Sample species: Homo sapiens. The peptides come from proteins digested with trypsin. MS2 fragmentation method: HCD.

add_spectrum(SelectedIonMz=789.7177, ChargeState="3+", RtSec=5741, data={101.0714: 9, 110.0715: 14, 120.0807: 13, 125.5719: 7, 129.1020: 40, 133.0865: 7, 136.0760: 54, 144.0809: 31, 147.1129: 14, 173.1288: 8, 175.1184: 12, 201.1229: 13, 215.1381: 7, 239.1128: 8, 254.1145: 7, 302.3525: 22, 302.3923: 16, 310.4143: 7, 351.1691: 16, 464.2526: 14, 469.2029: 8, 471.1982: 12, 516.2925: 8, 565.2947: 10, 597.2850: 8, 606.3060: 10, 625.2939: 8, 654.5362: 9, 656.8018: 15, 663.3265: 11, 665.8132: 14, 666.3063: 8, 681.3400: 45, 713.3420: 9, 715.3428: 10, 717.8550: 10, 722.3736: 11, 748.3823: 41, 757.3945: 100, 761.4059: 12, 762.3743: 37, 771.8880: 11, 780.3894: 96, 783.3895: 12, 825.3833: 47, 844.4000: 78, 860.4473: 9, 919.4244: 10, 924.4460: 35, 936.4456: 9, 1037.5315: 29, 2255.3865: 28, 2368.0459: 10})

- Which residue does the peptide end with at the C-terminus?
  Lysine, K.

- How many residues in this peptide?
  The peptide has 21 residues.

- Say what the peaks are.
  y1+ +K = 147.1129; y3+ +GM(ox) = 351.1691; y4+ +L = 464.2526; y5+ +T = 565.2947; y7+ +EM = 825.3833; y8+ +V = 924.4460; y9+ +L = 1037.5315; y14++ = 762.3743; b2+ +HT = 239.1128; b4+ +MT = 471.1982; b6+ +PI = 681.3400; b7+ +Y = 844.4000; b12++ = 665.8132; b14++ +LV = 771.8880; y1-H2O+ = 129.1020; y8-CH4SO+ = 860.4473; b6-H2O+ = 663.3265; b12-H2O++ = 656.8018; b13-H2O++ = 713.3420; int. TL = 215.1381; immonium H = 110.0715; immonium Y = 136.0760

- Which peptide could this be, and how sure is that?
  HTMTPIYPSSNTLVEMTLGM(ox)K
Chance of being right: 99%
Close rivals: none

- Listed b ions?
  b2, b4, b6, b7, b12 and b14.

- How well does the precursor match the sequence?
  A theoretical m/z of 789.7180 puts the error at -0.3 ppm.

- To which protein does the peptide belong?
  Serine/threonine-protein kinase TBK1 (TBK1, Q9UHD2), residues 671 to 691.